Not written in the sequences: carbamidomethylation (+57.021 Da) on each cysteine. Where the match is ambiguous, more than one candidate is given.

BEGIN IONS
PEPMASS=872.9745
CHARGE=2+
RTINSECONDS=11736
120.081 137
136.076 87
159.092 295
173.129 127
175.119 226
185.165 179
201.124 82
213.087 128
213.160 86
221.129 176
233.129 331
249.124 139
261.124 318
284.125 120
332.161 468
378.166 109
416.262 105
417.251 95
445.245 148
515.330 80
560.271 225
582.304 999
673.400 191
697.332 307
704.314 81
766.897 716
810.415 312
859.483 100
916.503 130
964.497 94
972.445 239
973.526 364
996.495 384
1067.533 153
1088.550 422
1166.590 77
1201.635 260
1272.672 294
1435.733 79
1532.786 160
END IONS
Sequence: LVPYALDGGWSAVQLR
Confidence: 99%
Mods: none; Chemical formula: C81H125N21O22; Precursor error: +2.1 ppm; Matched intensity: 58%; Order taken from the database: L1-V2, S11-A12, Q14-L15
Labelled peaks: 175.119: y1; 416.262: y3; 515.330: y4; 673.400: y6; 859.483: y7; 916.503: y8; 973.526: y9; 1088.550: y10; 1201.635: y11; 1272.672: y12; 1435.733: y13; 1532.786: y14; 766.897: y14²⁺; 213.160: b2; 185.165: a2; 233.129: PY-CO internal; 261.124: PY internal; 332.161: PYA internal; 445.245: PYAL internal; 560.271: PYALD internal; 136.076: imm(Y); 159.092: imm(W)

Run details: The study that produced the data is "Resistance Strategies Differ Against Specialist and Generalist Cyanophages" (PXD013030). The study examines how naturally resistant marine Synechococcus cyanobacteria resist infection by specialist and generalist cyanophages, and whether resistance acts outside the cell (blocking entry) or inside it (arrest during infection). Proteomics was run on cyanobacterial cultures infected with cyanophages, plus an uninfected culture. Recorded for this sample: organism: Synechococcus; treatment: cyanophage infection. Digestion protease: trypsin. The mass spectrometer used was Q Exactive, with HCD as the fragmentation method.